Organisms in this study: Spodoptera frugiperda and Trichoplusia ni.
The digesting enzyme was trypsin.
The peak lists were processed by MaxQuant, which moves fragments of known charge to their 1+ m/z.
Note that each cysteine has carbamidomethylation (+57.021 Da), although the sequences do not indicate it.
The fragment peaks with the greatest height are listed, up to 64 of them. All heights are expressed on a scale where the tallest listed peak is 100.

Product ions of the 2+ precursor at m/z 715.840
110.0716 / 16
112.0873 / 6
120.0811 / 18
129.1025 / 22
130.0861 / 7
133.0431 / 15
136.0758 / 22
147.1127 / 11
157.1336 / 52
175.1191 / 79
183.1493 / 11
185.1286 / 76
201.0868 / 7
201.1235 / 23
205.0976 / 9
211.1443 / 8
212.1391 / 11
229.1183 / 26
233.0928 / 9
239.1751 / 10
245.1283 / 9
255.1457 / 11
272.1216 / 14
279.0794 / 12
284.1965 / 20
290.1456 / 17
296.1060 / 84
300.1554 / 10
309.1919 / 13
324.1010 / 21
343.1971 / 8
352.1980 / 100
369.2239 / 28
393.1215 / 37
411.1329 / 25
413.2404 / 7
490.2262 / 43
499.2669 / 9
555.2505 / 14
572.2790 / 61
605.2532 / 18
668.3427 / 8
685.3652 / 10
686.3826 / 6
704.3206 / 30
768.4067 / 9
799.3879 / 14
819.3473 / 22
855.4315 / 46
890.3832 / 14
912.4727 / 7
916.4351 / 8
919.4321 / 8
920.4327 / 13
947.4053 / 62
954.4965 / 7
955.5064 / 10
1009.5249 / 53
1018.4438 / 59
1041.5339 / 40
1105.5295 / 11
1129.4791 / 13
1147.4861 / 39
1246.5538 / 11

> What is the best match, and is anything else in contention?
1. ALVEAGADVDAEDR | 99%

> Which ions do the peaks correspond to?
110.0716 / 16 n/a
112.0873 / 6 R-NH3 immonium
120.0811 / 18 n/a
129.1025 / 22 n/a
130.0861 / 7 n/a
133.0431 / 15 n/a
136.0758 / 22 n/a
147.1127 / 11 n/a
157.1336 / 52 a2
175.1191 / 79 y1
183.1493 / 11 n/a
185.1286 / 76 b2
201.0868 / 7 n/a
201.1235 / 23 n/a
205.0976 / 9 n/a
211.1443 / 8 n/a
212.1391 / 11 n/a
229.1183 / 26 n/a
233.0928 / 9 n/a
239.1751 / 10 n/a
245.1283 / 9 n/a
255.1457 / 11 n/a
272.1216 / 14 n/a
279.0794 / 12 n/a
284.1965 / 20 b3
290.1456 / 17 y2
296.1060 / 84 n/a
300.1554 / 10 int VEA
309.1919 / 13 n/a
324.1010 / 21 n/a
343.1971 / 8 n/a
352.1980 / 100 n/a
369.2239 / 28 n/a
393.1215 / 37 n/a
411.1329 / 25 n/a
413.2404 / 7 b4
490.2262 / 43 y4
499.2669 / 9 n/a
555.2505 / 14 n/a
572.2790 / 61 n/a
605.2532 / 18 y5
668.3427 / 8 n/a
685.3652 / 10 n/a
686.3826 / 6 n/a
704.3206 / 30 y6
768.4067 / 9 n/a
799.3879 / 14 n/a
819.3473 / 22 y7
855.4315 / 46 n/a
890.3832 / 14 y8
912.4727 / 7 n/a
916.4351 / 8 n/a
919.4321 / 8 n/a
920.4327 / 13 n/a
947.4053 / 62 y9
954.4965 / 7 n/a
955.5064 / 10 n/a
1009.5249 / 53 n/a
1018.4438 / 59 y10
1041.5339 / 40 n/a
1105.5295 / 11 n/a
1129.4791 / 13 y11-H2O
1147.4861 / 39 y11
1246.5538 / 11 y12

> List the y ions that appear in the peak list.
y1, y2, y4, y5, y6, y7, y8, y9, y10, y11 and y12.

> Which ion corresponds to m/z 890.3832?
The ion y8 gives the peak at m/z 890.3832; it corresponds to the last 8 residues (ADVDAEDR), charge 1+.